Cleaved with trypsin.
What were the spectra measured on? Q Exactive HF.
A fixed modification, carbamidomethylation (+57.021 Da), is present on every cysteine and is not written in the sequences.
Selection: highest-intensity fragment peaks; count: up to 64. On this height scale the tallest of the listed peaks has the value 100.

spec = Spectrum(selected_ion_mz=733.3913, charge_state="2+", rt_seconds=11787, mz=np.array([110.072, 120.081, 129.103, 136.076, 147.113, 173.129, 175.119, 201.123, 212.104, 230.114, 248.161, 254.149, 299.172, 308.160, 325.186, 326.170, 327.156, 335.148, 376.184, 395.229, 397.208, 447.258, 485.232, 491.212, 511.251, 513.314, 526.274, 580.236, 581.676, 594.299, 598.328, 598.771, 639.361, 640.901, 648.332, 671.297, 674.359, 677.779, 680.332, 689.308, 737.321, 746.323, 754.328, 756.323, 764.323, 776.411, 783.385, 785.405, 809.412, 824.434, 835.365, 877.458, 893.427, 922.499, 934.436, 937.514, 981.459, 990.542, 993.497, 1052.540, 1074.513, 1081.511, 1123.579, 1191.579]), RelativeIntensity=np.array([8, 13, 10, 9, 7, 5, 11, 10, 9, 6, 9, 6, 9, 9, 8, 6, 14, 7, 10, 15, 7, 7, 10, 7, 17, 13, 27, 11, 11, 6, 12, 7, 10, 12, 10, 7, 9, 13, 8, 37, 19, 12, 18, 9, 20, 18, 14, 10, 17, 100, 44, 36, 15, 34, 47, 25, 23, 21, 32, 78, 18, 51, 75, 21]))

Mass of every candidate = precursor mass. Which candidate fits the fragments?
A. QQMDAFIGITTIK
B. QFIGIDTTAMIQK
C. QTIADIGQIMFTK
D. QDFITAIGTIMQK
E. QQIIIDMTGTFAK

Option C: QTIADIGQIMFTK.

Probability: 0.99
Fragment ions: immonium F = 120.08, y1-H2O = 129.10, y1 = 147.11, b2-H2O = 212.10, b2 = 230.11, y2 = 248.16, int. IGQ = 299.17, b3-H2O = 325.19, b3-NH3 = 326.17, y3 = 395.23, b4-NH3 = 397.21, b5-H2O = 511.25, y4 = 526.27, y5 = 639.36, b8-H2O = 809.41, y7 = 824.43, b9-H2O = 922.50, y8 = 937.51, y9 = 1052.54, y10 = 1123.58